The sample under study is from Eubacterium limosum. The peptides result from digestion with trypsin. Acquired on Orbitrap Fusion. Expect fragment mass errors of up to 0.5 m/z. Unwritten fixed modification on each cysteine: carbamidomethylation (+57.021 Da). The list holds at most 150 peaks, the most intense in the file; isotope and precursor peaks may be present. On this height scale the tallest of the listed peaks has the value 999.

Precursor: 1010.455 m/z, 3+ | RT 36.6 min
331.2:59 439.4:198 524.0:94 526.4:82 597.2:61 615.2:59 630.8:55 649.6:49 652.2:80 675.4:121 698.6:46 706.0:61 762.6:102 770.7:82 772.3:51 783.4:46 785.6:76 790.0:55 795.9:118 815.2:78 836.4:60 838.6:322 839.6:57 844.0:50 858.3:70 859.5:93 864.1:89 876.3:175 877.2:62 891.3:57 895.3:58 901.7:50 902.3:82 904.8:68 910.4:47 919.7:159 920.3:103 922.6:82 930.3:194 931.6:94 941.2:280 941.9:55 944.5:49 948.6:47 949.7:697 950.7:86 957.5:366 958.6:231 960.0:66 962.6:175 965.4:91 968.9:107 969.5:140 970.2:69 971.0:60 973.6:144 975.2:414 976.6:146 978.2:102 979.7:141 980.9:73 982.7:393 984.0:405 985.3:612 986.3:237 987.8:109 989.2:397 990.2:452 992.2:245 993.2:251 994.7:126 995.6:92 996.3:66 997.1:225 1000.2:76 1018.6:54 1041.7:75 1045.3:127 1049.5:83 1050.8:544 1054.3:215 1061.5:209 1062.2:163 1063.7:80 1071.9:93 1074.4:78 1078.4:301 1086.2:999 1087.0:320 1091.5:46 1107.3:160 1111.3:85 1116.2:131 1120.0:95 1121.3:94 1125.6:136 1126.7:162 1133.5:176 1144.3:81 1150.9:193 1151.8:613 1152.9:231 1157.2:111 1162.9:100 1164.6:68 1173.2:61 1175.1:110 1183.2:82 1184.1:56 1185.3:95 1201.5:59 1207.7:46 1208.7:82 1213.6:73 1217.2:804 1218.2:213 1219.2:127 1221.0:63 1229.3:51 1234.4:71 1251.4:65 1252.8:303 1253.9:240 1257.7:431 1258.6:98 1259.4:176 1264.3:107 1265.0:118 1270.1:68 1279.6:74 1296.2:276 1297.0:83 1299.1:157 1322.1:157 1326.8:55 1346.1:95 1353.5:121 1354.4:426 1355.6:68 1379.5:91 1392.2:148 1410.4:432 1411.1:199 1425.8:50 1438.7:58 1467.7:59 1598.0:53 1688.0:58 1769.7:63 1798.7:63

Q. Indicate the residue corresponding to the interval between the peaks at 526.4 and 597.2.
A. The interval measures 70.8 and matches alanine (A), residue mass 71.0.

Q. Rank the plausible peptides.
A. PLLDSAMMAMAM(+15.99)CCGLSSAIINPCDKR
Est. probability: 0.90
Other contenders: PLLDSAMMAM(+15.99)AMCCGLSSAIINPCDKR (confidence 0.05)

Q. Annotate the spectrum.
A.
675.4	y5
902.3	y7
630.8	y11++
795.9	y14++
949.7	y16++
985.3	y17++
1050.8	y18++
1086.2	y19++
1151.8	y20++
1217.2	y21++
1252.8	y22++
1296.2	y23++
1353.5	y24++
1410.4	y25++
439.4	b4
526.4	b5
597.2	b6
859.5	b8
930.3	b9
1061.5	b10
1279.6	b12
1769.7	b16
1121.3	b21++
772.3	y6-NH3
876.3	y15++ or b16-H2O++

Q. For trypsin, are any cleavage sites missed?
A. Yes; the enzyme missed 1, after K26.

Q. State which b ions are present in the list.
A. b4, b5, b6, b8, b9, b10, b12, b16 and b21.